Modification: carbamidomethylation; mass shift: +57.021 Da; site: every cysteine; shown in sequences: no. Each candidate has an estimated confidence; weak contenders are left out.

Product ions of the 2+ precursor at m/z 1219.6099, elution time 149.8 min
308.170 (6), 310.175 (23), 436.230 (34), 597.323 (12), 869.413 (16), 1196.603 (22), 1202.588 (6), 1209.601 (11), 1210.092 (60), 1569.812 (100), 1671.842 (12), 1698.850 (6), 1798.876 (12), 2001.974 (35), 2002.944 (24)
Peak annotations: 310.175: y2, 597.323: y5, 1569.812: y13, 1798.876: y15, 869.413: b8
Rank 1: GQVNQLNDPQLKDYVETSVYK (prob. 0.60)
Precursor neutral mass: 2437.205 Da

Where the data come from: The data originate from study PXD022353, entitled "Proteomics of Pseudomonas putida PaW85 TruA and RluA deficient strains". Source species: Pseudomonas putida KT2440. Sample conditions: strain: PaW85 (KT2440 isogenic); material: whole cells; genotype: wild type; medium: M9 glucose + casamino acids; time: mid-log phase. Enzyme used for proteolysis: trypsin. MS instrument: LTQ Orbitrap XL.